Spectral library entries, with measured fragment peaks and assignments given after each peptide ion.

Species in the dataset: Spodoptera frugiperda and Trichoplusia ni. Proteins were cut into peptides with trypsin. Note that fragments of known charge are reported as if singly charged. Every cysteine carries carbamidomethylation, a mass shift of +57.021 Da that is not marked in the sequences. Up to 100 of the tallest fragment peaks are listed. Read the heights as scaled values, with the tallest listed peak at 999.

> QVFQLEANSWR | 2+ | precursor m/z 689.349
120.081	364	immonium F
120.116	36	?
129.019	36	?
129.102	69	?
132.244	36	?
136.076	184	?
143.118	65	?
147.113	43	?
147.421	84	?
175.120	89	y(1)
178.236	144	?
182.129	217	?
183.113	107	?
193.097	189	?
200.139	399	a(2)
201.124	48	?
210.123	55	b(2)-H2O
221.093	91	?
228.135	77	b(2)
276.136	166	internal-FQ
286.140	83	?
294.181	58	?
415.201	69	?
436.206	79	?
625.369	231	?
633.311	272	y(5)
762.361	494	y(6)
772.365	84	?
773.195	60	?
875.442	519	y(7)
956.932	68	?
957.476	88	?
978.482	75	?
986.475	106	y(8)-NH3
1003.497	412	y(8)
1150.567	999	y(9)
1337.746	61	?
1359.681	293	?
Confidence: very strong, 99%

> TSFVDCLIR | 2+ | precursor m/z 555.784
110.071	67	?
116.071	103	?
120.081	999	immonium F
127.050	13	?
129.102	17	?
130.086	18	?
133.043	34	immonium C(cam)
136.076	39	?
143.081	92	?
145.061	24	?
147.113	22	?
158.092	19	y(1)-NH3
161.092	275	a(2)
171.076	64	b(2)-H2O
173.128	23	?
175.119	186	y(1)
189.087	151	b(2)
207.113	122	internal-SF-CO
215.139	21	?
219.149	175	internal-FV-CO
235.107	52	internal-SF
246.124	38	internal-CL-CO
247.145	30	internal-FV
271.176	39	y(2)-NH3
274.120	47	internal-CL
276.065	36	internal-DC
288.202	50	y(2)
296.106	21	?
298.097	16	?
298.140	32	?
301.129	27	?
318.145	157	b(3)-H2O
336.154	26	b(3)
362.170	15	internal-FVD
375.133	33	internal-VDC
378.130	20	?
384.260	19	y(3)-NH3
387.206	10	internal-CLI
389.149	50	internal-DCL
397.209	20	?
401.286	39	y(3)
412.163	12	?
439.219	14	?
470.309	10	?
488.217	15	internal-VDCL
502.234	11	internal-DCLI
544.290	26	y(4)-NH3
561.317	375	y(4)
576.277	23	?
593.196	11	?
659.317	23	y(5)-NH3
676.344	560	y(5)
775.412	438	y(6)
905.457	11	y(7)-NH3
922.480	340	y(7)
1009.513	71	y(8)
Confidence: very strong, 99%

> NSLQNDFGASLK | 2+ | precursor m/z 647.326
120.081	34	immonium F
129.102	220	y(1)-H2O
130.086	78	y(1)-NH3
131.118	28	?
136.077	34	?
147.113	140	y(1)
157.060	119	?
173.128	174	internal-SL-CO
174.088	290	a(2)
178.234	109	?
179.756	35	?
183.114	42	internal-SL-H2O
184.073	79	b(2)-H2O
201.124	43	internal-SL
202.083	392	b(2)
235.109	51	?
238.120	41	?
242.149	56	internal-LQ
260.197	58	y(2)
270.145	60	?
280.130	43	?
297.157	252	b(3)-H2O
298.143	50	b(3)-NH3
315.168	307	b(3)
318.146	40	?
347.229	209	y(3)
418.268	56	y(4)
475.286	248	y(5)
481.238	59	y(9)-H2O²⁺
481.740	66	y(9)-NH3²⁺
545.202	56	?
622.356	349	y(6)
737.385	294	y(7)
834.392	51	y(8)-NH3
843.508	76	?
844.515	148	?
851.432	999	y(8)
945.435	55	?
961.470	79	y(9)-H2O
962.462	624	y(9)-NH3
979.485	723	y(9)
1057.525	49	?
1092.566	480	y(10)
Confidence: very strong, 99%

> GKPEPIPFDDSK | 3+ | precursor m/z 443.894
120.081	15	immonium F
129.103	128	y(1)-H2O
130.087	29	y(1)-NH3
141.103	12	?
147.113	56	y(1)
169.098	19	b(2)-NH3
181.134	19	?
183.150	69	internal-PI-CO
186.124	58	b(2)
199.108	32	internal-PE-CO
211.145	19	internal-PI
216.135	27	y(2)-H2O
217.134	91	internal-PF-CO
218.150	18	?
227.103	120	internal-PE
232.138	15	?
234.145	189	y(2)
245.130	45	internal-PF
254.151	17	?
265.166	14	b(3)-H2O
266.150	79	b(3)-NH3
283.177	155	b(3)
318.094	10	internal-DDS
324.156	137	internal-PEP
331.162	10	y(3)-H2O
349.173	97	y(3)
360.156	84	internal-PFD
378.129	33	internal-FDD
379.234	29	?
383.193	36	?
394.209	45	b(4)-H2O
395.193	76	b(4)-NH3
396.261	41	?
408.746	35	?
409.246	57	?
412.220	295	b(4)
437.240	43	internal-PEPI
452.248	26	internal-KPEP
464.199	140	y(4)
465.213	21	?
470.261	16	?
475.183	237	internal-PFDD
480.293	20	?
481.281	23	a(5)
492.247	47	b(5)-NH3
509.273	384	b(5)
521.272	38	?
534.218	11	?
539.284	52	?
544.205	22	?
557.295	20	?
562.215	51	internal-PFDDS
577.338	16	?
580.227	35	?
593.250	20	?
594.362	124	a(6)
605.330	18	b(6)-NH3
611.268	249	y(5)
622.357	87	b(6)
652.366	16	?
690.311	64	y(6)-H2O
708.321	999	y(6)
719.434	14	?
869.512	14	?
887.520	104	?
918.453	13	y(8)
Confidence: very strong, 99%